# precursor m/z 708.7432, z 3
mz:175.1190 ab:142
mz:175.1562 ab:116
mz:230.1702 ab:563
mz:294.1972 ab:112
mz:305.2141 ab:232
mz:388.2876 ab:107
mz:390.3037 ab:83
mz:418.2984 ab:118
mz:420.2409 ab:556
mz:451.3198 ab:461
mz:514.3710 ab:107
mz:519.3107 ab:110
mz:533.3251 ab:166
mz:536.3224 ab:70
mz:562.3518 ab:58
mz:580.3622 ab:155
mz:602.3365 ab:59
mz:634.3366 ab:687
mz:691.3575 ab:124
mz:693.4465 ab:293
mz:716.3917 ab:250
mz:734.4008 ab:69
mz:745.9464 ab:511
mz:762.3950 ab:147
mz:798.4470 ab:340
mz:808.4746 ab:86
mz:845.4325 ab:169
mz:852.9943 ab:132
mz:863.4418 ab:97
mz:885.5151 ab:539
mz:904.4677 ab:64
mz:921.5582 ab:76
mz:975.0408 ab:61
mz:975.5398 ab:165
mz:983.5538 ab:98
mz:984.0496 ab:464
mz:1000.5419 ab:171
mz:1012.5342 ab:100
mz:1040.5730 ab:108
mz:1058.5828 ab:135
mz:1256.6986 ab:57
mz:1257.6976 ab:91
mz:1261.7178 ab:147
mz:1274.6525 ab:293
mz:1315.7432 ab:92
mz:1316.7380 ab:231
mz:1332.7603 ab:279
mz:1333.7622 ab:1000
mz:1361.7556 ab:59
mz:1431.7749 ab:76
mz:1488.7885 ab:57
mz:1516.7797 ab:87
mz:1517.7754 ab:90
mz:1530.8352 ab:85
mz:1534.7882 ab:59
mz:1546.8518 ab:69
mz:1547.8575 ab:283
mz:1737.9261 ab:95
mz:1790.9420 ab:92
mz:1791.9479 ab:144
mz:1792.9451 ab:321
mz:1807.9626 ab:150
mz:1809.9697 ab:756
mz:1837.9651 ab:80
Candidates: {"[+304.2071]-DVDGATLARLDLEK[+304.2071]": 0.99}
Modified residues: a TMTpro tag on the N-terminus and a TMTpro tag on K14
Molecular formula: C80[13C]14H160N20[15N]4O30
Precursor error: -0.3 ppm
Explained intensity: 36%
Bond coverage: 11 of 13
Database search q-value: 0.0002
Protein: Alpha-internexin (Ina, P23565)
Species: Rattus norvegicus
Residues the ladder does not order: L7-R9
Peaks accounted for:
y1 +K[+304.2071] 451.3198
y2 +E 580.3622
y3 +L 693.4465
y4 +D 808.4746
y5 +L 921.5582
y11^2 745.9464
y13^2 +VD 852.9943
b1 +[+304.2071]-D 420.2409
b2 +V 519.3107
b3 +D 634.3366
b4 +G 691.3575
b5 +A 762.3950
b6 +T 863.4418
b9^2 +LAR 602.3365
b10 +L 1316.7380
b11 +D 1431.7749
b11^2 716.3917
y2-18 562.3518
b6-18 845.4325
a5 734.4008
whole tag 305.2141

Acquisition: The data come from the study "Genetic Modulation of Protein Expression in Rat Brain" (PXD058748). Sample origin: Rattus norvegicus. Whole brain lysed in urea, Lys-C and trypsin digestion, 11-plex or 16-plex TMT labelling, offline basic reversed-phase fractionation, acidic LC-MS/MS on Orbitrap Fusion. The sample: material: whole brain. Protease: trypsin. Instrument: Orbitrap Fusion (fragmentation by HCD).